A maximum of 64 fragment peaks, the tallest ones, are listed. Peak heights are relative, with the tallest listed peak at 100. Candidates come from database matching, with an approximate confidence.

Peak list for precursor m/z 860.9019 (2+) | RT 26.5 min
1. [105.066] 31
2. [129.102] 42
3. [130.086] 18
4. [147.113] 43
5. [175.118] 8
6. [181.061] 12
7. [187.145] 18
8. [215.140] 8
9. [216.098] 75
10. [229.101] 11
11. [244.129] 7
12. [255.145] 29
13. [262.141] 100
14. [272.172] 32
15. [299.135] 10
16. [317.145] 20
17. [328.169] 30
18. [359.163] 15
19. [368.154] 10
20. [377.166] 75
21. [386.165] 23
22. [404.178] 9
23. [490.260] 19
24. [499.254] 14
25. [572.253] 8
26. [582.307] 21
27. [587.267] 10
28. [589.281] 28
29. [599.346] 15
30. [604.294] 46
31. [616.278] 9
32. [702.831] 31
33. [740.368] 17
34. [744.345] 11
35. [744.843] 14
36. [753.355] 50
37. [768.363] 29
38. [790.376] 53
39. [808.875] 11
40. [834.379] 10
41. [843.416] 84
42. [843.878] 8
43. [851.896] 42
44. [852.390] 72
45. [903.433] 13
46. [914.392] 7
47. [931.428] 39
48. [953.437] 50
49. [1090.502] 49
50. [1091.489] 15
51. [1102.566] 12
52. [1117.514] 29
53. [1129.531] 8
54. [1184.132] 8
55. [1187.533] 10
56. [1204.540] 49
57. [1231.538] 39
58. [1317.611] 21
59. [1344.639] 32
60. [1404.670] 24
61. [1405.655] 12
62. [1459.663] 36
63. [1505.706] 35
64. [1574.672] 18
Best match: SQTSLNHYWNIN(+0.98)DK
Match confidence: 0.99
Alternatives: none
Molecular formula: C75H109N21O26; Calculated mass: 1719.7853 Da; Error: +2.3 ppm; Intensity explained: 73%; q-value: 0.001; From protein: TonB-dependent receptor plug (Celly_1082, F0REV6); Species: Cellulophaga lytica; Neutral mass: 1719.789 Da; Order not shown by the fragments: S1-Q2
Fragment matches: 262.141: y2; 216.098: b2; 377.166: y3; 852.390: precursor-NH3^2+; 790.376: y6; 953.437: y7; 753.355: y12^2+; 1090.502: y8; 1204.540: y9; 604.294: y5; 147.113: y1; 851.896: precursor-H2O^2+; 129.102: y1-H2O; 931.428: b8; 1231.538: b10; 1459.663: b12; 1505.706: y12; 1344.639: b11; 702.831: y11^2+; 1117.514: b9; 768.363: b7; 1404.670: y11; 386.165: b4-H2O; 1317.611: y10; 317.145: b3; 1574.672: b13; 130.086: y1-NH3; 740.368: a7; 499.254: b5-H2O; 744.843: y12-NH3^2+; 903.433: a8; 744.345: y12-H2O^2+; 808.875: y13-NH3^2+; 299.135: b3-H2O; 587.267: y5-NH3; 404.178: b4; 616.278: b10^2+; 244.129: y2-H2O; 914.392: b8-NH3

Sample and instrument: The study covers Cellulophaga lytica and Pseudosulfitobacter pseudonitzschiae. Conditions of this sample: material: cells from agar colonies; medium: RMAR agar (1.2% agar). Peptides were produced with trypsin as the protease. These are HCD spectra acquired on Orbitrap Exploris 480.